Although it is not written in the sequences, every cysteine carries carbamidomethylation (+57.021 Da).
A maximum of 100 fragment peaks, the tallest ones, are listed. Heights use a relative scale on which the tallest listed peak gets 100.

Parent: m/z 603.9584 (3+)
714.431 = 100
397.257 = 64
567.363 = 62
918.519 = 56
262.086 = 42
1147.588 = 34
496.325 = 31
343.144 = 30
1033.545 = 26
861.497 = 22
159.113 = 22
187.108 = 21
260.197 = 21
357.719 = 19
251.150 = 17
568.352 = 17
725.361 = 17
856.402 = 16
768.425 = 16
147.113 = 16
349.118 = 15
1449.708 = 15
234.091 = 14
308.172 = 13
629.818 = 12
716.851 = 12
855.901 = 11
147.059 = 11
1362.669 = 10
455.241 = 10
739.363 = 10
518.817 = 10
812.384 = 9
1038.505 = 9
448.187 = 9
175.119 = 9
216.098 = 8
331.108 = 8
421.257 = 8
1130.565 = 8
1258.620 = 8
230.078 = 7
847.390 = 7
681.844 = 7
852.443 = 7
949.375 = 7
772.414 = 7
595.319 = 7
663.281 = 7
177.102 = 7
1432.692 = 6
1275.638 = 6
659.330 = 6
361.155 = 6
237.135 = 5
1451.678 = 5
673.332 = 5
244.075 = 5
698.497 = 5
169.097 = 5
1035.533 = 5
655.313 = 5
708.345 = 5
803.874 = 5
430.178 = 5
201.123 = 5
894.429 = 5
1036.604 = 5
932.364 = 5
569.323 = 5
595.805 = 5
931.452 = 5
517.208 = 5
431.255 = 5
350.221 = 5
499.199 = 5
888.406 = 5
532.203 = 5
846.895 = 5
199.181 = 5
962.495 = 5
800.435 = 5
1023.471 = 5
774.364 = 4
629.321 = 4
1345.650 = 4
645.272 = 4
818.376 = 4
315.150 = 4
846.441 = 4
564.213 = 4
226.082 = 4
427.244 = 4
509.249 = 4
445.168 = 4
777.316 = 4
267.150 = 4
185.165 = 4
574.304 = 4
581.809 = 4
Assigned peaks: none
Suggested sequence: unknown

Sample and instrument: The sample was taken from Homo sapiens. Sample details: strain: HEK-293T; material: cells; genotype: Flag empty vector; treatment: anti-Flag immunoprecipitation; time: 48 h after transfection; extract: Flag M2-agarose pull-down, SDS-PAGE. The proteins were cleaved with trypsin. Spectra were recorded on Orbitrap Fusion Lumos using HCD fragmentation.